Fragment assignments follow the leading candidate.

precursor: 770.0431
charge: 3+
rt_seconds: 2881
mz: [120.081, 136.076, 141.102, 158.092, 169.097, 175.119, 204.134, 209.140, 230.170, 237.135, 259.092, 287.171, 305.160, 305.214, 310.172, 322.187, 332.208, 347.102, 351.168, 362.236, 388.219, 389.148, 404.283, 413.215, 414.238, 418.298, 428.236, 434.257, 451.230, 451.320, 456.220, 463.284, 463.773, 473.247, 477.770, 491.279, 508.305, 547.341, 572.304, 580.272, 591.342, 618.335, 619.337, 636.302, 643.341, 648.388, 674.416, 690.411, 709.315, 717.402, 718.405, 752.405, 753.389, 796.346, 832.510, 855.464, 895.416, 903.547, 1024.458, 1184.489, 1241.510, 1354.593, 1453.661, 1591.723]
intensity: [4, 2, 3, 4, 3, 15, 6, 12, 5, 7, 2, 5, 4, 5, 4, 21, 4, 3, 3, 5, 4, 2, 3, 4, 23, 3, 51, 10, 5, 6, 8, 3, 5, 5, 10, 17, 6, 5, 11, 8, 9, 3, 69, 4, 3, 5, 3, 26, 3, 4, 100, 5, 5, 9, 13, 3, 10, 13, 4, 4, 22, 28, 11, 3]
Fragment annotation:
y1: 175.12
y2: 322.19
y3: 451.23
y4: 580.27
y5: 709.32
y6: 796.35
y7: 895.42
y8: 1024.46
y9: 1184.49
y10: 1241.51
y11: 1354.59
y12: 1453.66
b1: 362.24
b2: 491.28
b3: 619.34
b4: 718.41
b5: 855.46
b5++: 428.24
b6++: 477.77
y1-NH3: 158.09
y2-NH3: 305.16
a2: 463.28
a3: 591.34
a4: 690.41
int(VH-CO): 209.14
int(VH): 237.14
int(EE): 259.09
int(GC(+57.02)E): 347.10
int(C(+57.02)EV): 389.15
Imm-F: 120.08
cleaved tag: 305.21
Interpretation: (+304.21)-GEQVHVLGC(+57.02)EVSEEEFR (almost certain, 99%)
Formula: C92[13C]7H155N25[15N]2O34S | Mass error: -2.2 ppm | Intensity explained: 72% | Cleavages seen: 16 of 16 | From protein: Elongator complex protein 5 (Elp5, Q6IUP3) | Location: 55-71 | Measured neutral mass: 2307.107 Da

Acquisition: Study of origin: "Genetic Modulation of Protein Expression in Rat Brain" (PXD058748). The sample comes from Rattus norvegicus. Sample details: material: whole brain. Protease used: trypsin. The peptide ions were fragmented by HCD; the mass spectrometer was Orbitrap Fusion.